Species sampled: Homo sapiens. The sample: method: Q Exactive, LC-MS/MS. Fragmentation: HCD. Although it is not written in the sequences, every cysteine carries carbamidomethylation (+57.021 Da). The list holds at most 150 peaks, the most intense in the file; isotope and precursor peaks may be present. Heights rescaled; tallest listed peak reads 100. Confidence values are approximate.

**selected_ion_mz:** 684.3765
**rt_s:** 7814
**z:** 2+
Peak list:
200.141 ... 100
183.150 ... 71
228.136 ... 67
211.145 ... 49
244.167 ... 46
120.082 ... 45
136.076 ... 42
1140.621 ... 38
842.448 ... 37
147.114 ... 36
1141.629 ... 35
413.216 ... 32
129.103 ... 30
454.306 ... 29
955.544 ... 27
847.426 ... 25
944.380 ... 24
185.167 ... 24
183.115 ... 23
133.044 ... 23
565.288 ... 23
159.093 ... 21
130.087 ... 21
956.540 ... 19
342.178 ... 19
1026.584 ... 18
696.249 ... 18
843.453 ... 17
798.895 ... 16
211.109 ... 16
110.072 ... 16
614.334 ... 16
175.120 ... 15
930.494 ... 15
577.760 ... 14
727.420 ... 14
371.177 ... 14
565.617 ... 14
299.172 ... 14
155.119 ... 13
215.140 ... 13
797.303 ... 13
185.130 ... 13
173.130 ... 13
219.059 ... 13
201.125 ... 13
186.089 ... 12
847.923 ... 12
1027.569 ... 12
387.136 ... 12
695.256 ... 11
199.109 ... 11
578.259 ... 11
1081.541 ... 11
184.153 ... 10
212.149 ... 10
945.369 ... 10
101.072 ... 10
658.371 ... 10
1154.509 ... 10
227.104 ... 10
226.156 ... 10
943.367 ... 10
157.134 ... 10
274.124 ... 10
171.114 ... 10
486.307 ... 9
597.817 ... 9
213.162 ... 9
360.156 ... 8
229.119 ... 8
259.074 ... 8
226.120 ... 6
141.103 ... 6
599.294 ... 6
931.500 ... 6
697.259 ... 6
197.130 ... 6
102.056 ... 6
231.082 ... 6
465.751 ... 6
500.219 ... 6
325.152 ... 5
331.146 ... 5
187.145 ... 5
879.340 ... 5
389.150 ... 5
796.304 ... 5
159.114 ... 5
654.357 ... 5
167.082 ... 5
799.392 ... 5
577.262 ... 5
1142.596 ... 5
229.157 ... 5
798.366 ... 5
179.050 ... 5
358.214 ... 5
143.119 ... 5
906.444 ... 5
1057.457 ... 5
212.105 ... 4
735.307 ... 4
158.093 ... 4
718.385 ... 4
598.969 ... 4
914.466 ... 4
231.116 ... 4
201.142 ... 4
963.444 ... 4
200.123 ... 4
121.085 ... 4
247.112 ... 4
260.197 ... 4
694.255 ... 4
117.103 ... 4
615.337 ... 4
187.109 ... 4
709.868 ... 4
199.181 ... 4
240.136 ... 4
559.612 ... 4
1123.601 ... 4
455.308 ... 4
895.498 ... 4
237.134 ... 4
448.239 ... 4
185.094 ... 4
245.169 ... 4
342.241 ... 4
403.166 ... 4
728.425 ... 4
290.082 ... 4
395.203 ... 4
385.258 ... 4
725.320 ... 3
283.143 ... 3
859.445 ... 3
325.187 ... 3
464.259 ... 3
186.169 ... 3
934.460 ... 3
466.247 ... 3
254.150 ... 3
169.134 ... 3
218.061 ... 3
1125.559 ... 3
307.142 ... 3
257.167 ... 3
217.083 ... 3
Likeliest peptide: NLNAIN(deam)LCPLPK (secure, 99%)
Modified residues: deamidation on N6
Mass error: +7.7 ppm
Share of listed intensity explained: 39%
Protein: Fructose-bisphosphate aldolase B (ALDOB, P05062)
Precursor neutral mass: 1366.738 Da
Ions assigned:
| m/z | ion |
|---|---|
| 147.114 | y1 +K |
| 244.167 | y2 +P |
| 454.306 | y4 +PL |
| 614.334 | y5 +C |
| 727.420 | y6 +L |
| 842.448 | y7 +N(deam) |
| 955.544 | y8 +I |
| 1026.584 | y9 +A |
| 1140.621 | y10 +N |
| 228.136 | b2 +NL |
| 342.178 | b3 +N |
| 413.216 | b4 +A |
| 129.103 | y1-H2O |
| 130.087 | y1-NH3 |
| 226.156 | y2-H2O |
| 1123.601 | y10-NH3 |
| 211.109 | b2-NH3 |
| 325.152 | b3-NH3 |
| 395.203 | b4-H2O |
| 200.141 | a2 |
| 299.172 | int(LNA) |
| 371.177 | int(LCP) |
| 389.150 | int(N(deam)LC) |
| 133.044 | immonium C(cam) |
| 201.142 | a2 M+1 |
| 245.169 | y2 M+1 |
| 455.308 | y4 M+1 |
| 615.337 | y5 M+1 |
| 728.425 | y6 M+1 |
| 843.453 | y7 M+1 |
| 956.540 | y8 M+1 |
| 1141.629 | y10 M+1 |